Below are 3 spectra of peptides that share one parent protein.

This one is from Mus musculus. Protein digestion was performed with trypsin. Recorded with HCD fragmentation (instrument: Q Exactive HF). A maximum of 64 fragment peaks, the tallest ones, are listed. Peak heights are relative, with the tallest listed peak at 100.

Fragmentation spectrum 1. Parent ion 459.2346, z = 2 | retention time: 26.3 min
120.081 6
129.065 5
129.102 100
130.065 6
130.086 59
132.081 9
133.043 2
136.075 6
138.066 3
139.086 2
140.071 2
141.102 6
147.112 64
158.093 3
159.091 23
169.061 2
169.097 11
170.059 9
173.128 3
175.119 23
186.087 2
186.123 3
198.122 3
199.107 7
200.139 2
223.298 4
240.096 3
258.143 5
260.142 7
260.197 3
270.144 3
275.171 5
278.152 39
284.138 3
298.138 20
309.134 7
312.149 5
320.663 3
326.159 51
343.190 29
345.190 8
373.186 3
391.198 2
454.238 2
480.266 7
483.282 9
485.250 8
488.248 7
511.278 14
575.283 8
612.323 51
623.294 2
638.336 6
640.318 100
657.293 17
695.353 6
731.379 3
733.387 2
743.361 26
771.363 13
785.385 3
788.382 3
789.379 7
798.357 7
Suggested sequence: WRPAEMK
ID confidence: near certain
Next best: none close
Labelled peaks: {"y1": 147.112, "y2": 278.152, "y5": 575.283, "y6": 731.379, "b2": 343.190, "b4": 511.278, "b5": 640.318, "b5++": 320.663, "b6": 771.363, "y1-H2O": 129.102, "y1-NH3": 130.086, "y2-H2O": 260.142, "b2-NH3": 326.159, "b5-NH3": 623.294, "b5-NH3++": 312.149, "a4": 483.282, "a5": 612.323, "a6": 743.361, "int PA-CO": 141.102, "int PA": 169.097, "int PAE": 298.138, "int RPAE": 454.238, "imm(W)": 159.091}
Probably mixed in: KFDPMGQQTC[Carbamidomethyl]SAHPAR, 4+, precursor 458.46. Ions: y1 175.119, b3 391.198, y4 480.266, b4 488.248, y6 638.336

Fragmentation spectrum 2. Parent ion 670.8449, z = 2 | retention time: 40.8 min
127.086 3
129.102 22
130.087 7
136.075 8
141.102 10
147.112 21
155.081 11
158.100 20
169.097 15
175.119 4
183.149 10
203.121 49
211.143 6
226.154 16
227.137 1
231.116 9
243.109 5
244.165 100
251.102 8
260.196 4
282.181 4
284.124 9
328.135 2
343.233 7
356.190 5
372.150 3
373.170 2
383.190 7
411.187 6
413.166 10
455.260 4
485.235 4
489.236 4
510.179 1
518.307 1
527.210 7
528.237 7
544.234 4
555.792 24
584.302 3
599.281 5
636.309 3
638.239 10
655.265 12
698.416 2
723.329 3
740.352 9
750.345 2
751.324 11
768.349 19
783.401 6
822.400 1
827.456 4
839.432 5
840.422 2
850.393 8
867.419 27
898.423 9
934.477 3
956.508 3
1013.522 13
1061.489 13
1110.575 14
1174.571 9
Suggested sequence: MVPGEENQLVPK
ID confidence: near certain
Next best: none close
Labelled peaks: {"y1": 147.112, "y2": 244.165, "y3": 343.233, "y6": 698.416, "y7": 827.456, "y8": 956.508, "y9": 1013.522, "y10": 1110.575, "y10++": 555.792, "b2": 231.116, "y1-H2O": 129.102, "y1-NH3": 130.087, "y2-H2O": 226.154, "y2-NH3": 227.137, "a2": 203.121, "int PG-CO": 127.086, "int PG": 155.081, "int NQ": 243.109, "int PGE": 284.124, "int NQL": 356.190, "int ENQ": 372.150, "int VPGE": 383.190, "int PGEE": 413.166, "int NQLV": 455.260, "int ENQL": 485.235, "int PGEEN": 527.210, "int PGEENQ": 655.265}

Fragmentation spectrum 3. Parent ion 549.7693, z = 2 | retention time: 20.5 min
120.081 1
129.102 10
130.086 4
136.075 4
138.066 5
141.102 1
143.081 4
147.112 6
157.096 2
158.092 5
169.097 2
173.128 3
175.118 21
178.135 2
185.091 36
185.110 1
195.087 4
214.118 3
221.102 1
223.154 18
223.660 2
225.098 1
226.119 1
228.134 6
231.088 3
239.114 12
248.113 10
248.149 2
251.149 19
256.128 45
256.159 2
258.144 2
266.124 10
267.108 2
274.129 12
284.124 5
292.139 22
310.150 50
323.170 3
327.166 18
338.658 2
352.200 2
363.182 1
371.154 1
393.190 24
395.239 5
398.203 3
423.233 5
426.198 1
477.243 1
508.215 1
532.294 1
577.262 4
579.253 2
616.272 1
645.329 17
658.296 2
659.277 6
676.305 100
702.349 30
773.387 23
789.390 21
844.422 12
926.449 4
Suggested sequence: ATHLPADSMR
ID confidence: near certain
Next best: none close
Labelled peaks: {"y1": 175.118, "y3": 393.190, "y4": 508.215, "y5": 579.253, "y6": 676.305, "y6++": 338.658, "y7": 789.390, "y8": 926.449, "b3": 310.150, "b4": 423.233, "y1-NH3": 158.092, "y6-H2O": 658.296, "y6-NH3": 659.277, "b3-H2O": 292.139, "a4": 395.239, "int PA-CO": 141.102, "int PA": 169.097, "int TH-H2O": 221.102, "int HL-CO": 223.154, "int TH": 239.114, "int HL": 251.149, "int PAD": 284.124, "int PADS": 371.154}

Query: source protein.
Ubiquitin carboxyl-terminal hydrolase 47 (Usp47, Q8BY87).

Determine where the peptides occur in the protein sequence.
MVPGEENQLVPK (1-12), ATHLPADSMR (752-761), WRPAEMK (1233-1239).

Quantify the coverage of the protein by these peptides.
They cover 2% of the protein, 29 of its 1376 residues.